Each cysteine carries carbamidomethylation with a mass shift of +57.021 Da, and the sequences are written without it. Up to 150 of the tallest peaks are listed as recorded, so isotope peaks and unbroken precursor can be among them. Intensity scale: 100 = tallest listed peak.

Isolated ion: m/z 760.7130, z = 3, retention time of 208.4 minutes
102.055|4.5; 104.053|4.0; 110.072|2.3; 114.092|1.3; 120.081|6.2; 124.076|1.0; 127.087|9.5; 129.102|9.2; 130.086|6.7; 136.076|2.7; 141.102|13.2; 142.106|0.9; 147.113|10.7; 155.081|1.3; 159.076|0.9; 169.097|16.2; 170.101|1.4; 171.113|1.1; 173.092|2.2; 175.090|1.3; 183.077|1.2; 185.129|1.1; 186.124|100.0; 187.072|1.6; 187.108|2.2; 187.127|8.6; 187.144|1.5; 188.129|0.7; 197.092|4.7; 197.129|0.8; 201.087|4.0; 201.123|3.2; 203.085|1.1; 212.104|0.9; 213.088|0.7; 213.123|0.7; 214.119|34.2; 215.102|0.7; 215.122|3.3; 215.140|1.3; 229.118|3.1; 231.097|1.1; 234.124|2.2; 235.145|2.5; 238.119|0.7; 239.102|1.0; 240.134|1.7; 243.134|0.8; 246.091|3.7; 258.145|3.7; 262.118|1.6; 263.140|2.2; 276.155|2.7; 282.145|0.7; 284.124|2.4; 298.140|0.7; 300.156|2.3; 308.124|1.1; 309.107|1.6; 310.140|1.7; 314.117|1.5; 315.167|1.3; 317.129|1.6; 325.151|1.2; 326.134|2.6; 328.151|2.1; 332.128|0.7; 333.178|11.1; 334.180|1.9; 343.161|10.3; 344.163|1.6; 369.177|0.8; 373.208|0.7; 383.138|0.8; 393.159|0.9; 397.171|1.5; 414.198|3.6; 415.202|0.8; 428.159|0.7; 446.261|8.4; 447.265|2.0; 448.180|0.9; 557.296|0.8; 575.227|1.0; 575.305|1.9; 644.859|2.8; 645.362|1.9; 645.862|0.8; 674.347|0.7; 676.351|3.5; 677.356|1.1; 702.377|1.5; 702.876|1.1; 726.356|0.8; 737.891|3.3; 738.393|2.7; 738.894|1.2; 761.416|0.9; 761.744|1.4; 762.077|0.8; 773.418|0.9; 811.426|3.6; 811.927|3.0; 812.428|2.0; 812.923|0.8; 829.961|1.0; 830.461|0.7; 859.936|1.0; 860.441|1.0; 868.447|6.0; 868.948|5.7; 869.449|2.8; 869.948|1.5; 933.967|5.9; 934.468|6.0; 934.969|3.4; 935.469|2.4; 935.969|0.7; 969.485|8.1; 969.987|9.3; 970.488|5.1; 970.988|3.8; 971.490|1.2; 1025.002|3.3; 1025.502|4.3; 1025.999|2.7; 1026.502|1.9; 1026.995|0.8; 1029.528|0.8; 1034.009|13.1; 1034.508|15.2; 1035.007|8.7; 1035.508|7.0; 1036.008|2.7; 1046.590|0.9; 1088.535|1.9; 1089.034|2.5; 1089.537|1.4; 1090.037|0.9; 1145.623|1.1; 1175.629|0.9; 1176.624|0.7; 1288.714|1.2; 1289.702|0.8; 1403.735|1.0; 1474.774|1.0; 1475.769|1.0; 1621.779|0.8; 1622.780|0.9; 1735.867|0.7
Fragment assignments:
147.113: y1 +K
276.155: y2 +E
333.178: y3 +G
446.261: y4 +L
575.305: y5 +E
676.351: y6 +T
1046.590: y9 +RTI
1175.629: y10 +E
1288.714: y11 +I
644.859: y11++
1403.735: y12 +D
702.377: y12++
1474.774: y13 +A
737.891: y13++
811.426: y14++ +F
868.447: y15++ +N
933.967: y16++ +M
969.485: y17++ +A
1034.009: y18++ +E
214.119: b2 +NV
343.161: b3 +E
414.198: b4 +A
129.102: y1-H2O
130.086: y1-NH3
258.145: y2-H2O
557.296: y5-H2O
859.936: y15-NH3++
1025.002: y18-H2O++
197.092: b2-NH3
325.151: b3-H2O
326.134: b3-NH3
397.171: b4-NH3
186.124: a2
315.167: a3
159.076: int AD-CO
171.113: int LG
173.092: int EA-CO
175.090: int AM-CO
183.077: int EA-H2O
187.072: int AD
187.144: int TI-CO
197.129: int TI-H2O
201.087: int EA
201.123: int VE-CO
203.085: int AM
213.088: int TE-H2O
215.140: int TI
229.118: int VE
231.097: int TE
234.124: int NF-CO
243.134: int IE
246.091: int MN
262.118: int NF
282.145: int VEA-H2O
300.156: int VEA
314.117: int EAM-H2O
317.129: int AMN
332.128: int EAM
393.159: int MNF
448.180: int NFAD
102.055: Imm-E
104.053: Imm-M
120.081: Imm-F
187.127: a2 M+1
188.129: a2 M+2
215.122: b2 M+1
334.180: y3 M+1
344.163: b3 M+1
415.202: b4 M+1
447.265: y4 M+1
645.362: y11++ M+1
645.862: y11++ M+2
677.356: y6 M+1
702.876: y12++ M+1
738.393: y13++ M+1
738.894: y13++ M+2
811.927: y14++ M+1
812.428: y14++ M+2
812.923: y14++ M+3
860.441: y15-NH3++ M+1
868.948: y15++ M+1
869.449: y15++ M+2
869.948: y15++ M+3
934.468: y16++ M+1
934.969: y16++ M+2
935.469: y16++ M+3
969.987: y17++ M+1
970.488: y17++ M+2
970.988: y17++ M+3
1025.502: y18-H2O++ M+1
1025.999: y18-H2O++ M+2
1026.502: y18-H2O++ M+3
1034.508: y18++ M+1
1035.007: y18++ M+2
1035.508: y18++ M+3
1176.624: y10 M+1
1475.769: y13 M+1
Rank 1: NVEAMNFADIERTITELGEK
Assignment confidence: 99%
Runners-up: nothing close
Modifications: none | Elemental formula: C97H158N26O35S | Monoisotopic mass: 2279.1104 Da | Error: +3.0 ppm | Species: Homo sapiens

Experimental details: Sample species: Homo sapiens. The sample: method: Q Exactive, LC-MS/MS. The digest was prepared with trypsin. Fragmentation | HCD.